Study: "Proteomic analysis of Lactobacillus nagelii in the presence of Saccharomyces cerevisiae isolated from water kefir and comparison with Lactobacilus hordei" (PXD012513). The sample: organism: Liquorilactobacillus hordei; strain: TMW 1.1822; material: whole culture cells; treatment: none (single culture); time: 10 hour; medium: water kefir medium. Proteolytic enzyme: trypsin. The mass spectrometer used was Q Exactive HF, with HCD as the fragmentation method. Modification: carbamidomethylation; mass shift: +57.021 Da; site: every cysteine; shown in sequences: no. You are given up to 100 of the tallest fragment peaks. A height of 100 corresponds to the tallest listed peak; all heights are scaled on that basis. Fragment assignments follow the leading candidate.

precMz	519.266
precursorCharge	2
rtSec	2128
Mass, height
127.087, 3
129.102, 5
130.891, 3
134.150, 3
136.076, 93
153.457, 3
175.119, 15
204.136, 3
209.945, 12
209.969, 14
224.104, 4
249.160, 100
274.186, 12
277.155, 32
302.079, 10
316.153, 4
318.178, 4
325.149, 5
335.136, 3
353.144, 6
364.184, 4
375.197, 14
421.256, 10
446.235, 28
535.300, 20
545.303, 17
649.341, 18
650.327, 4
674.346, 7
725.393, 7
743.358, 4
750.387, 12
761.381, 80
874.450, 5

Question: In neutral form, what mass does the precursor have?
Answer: It is 1036.517 Da, since (m/z − 1.00728) × 2 gives that value.

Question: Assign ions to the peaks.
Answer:
129.102,y1-H2O
136.076,imm Y
204.136,y2
249.160,a2
277.155,b2
318.178,y3
364.184,b3
375.197,y4
446.235,y5
545.303,y6
674.346,y7
743.358,y8-H2O
761.381,y8
874.450,y9

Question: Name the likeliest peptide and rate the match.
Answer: YLSEVAGNGK
How sure: almost certain

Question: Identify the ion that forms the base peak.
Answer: The ion observed at m/z 249.160 is a2. It represents the first 2 residues (YL), charge 1+, minus CO.

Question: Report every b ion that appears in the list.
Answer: b2 and b3.